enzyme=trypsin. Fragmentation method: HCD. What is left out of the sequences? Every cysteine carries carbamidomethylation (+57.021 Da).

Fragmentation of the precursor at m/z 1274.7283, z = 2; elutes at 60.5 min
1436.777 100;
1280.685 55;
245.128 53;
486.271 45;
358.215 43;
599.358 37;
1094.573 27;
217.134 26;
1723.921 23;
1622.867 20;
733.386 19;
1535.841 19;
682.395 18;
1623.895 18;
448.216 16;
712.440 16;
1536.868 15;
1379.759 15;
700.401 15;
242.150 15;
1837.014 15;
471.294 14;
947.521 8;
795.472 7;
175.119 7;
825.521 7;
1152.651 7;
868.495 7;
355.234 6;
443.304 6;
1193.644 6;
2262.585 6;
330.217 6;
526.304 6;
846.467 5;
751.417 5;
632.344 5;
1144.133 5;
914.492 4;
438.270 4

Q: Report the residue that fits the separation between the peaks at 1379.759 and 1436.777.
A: Measured gap 57.018 versus residue mass 57.021: a match to glycine (G).

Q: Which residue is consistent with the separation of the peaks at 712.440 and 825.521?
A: Difference 113.081, in line with leucine or isoleucine (L/I) (residue mass 113.084).

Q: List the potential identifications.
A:
1. LIPFIQLTSVGVSVFTLTALSADR [99%]

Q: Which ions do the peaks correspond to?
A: 175.119 (y1) | 448.216 (y4) | 632.344 (y6) | 733.386 (y7) | 846.467 (y8) | 947.521 (y9) | 1094.573 (y10) | 1193.644 (y11) | 1280.685 (y12) | 1379.759 (y13) | 1436.777 (y14) | 1535.841 (y15) | 1622.867 (y16) | 1723.921 (y17) | 1837.014 (y18) | 471.294 (b4) | 712.440 (b6) | 825.521 (b7) | 1152.651 (b11-NH3) | 443.304 (a4) | 217.134 (int(PF-CO)) | 242.150 (int(IQ)) | 245.128 (int(PF)) | 355.234 (int(IQL)) | 358.215 (int(IPF)) | 486.271 (int(PFIQ)) | 599.358 (int(PFIQL)) | 700.401 (int(PFIQLT))

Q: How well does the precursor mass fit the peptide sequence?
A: With a calculated m/z of 1274.7229, the error comes to +4.2 ppm.

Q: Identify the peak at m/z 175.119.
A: m/z 175.119 is y1: the last residue (R), charge 1+.